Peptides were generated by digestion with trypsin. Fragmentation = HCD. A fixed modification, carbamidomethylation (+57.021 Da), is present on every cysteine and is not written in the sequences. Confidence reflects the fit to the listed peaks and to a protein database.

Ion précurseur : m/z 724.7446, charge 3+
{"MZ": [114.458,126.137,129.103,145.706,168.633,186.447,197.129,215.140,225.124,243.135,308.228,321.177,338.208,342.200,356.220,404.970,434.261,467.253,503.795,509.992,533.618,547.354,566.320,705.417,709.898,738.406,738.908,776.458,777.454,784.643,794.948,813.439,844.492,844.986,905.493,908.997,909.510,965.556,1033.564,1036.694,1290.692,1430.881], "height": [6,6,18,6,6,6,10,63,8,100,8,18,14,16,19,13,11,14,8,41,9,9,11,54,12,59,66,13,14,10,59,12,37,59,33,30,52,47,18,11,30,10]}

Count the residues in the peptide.
21 residues.

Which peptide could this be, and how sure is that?
ELLEVIGKGTVQEAGTLLSSK [99%]

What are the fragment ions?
{"b2": 243.135, "y15(2+) iso1": 738.908, "a2": 215.140, "y15(2+)": 738.406, "y16(2+)": 794.948, "y7": 705.417, "y19(2+)": 965.556, "y17(2+)": 844.492, "y9": 905.493, "y18(2+)": 908.997, "y13": 1290.692, "b3": 356.220, "y3": 321.177, "y10": 1033.564, "y1-18": 129.103, "b4-18": 467.253, "b3-18": 338.208, "y8": 776.458, "y14(2+)": 709.898, "b16(2+)": 813.439, "b5-18": 566.320, "y4": 434.261, "y5": 547.354, "b2-18": 225.124}

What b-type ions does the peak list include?
b2, b3 and b16.

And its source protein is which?
Ankyrin repeat and MYND domain-containing protein 2 (ANKMY2, Q8IV38), residues 15 to 35.

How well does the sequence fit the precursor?
Calc. m/z 724.7422, error +3.2 ppm.